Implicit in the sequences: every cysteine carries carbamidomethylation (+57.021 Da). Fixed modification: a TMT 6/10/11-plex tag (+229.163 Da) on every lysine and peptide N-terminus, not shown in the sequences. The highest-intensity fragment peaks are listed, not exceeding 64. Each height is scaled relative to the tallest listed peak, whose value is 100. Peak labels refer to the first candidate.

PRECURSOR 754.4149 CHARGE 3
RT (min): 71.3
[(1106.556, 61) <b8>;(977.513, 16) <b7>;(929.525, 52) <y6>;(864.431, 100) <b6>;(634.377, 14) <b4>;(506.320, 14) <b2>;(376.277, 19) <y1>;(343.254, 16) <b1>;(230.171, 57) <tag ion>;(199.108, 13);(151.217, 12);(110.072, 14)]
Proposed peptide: IYGADDIELLPEAQQK
P(correct): 99%
Next best: none close
PTMs: only the fixed ones | Elemental formula: C96[13C]8H167N21[15N]2O32 | Monoisotopic mass: 2260.2357 Da | Cleavages seen: 8 of 15 | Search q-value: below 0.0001 | Order not shown by the fragments: G3-A4, P11-Q15

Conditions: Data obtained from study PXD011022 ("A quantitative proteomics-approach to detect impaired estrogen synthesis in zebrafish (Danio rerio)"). Taxon: Danio rerio. Zebrafish were exposed for 21 days to the aromatase inhibitor fadrozole at 0, 0.1, 1 and 10 µg/L in a fish short-term reproduction assay to link aromatase inhibition with reproductive effects. Liver and gonad proteomes of each sex were quantified by TMT-6plex, with the dose groups and replicates pooled into one multiplexed run per tissue. Recorded for this sample: material: testis; time: 21 days exposure. Digestion enzyme: trypsin. What were the spectra measured on? Q Exactive.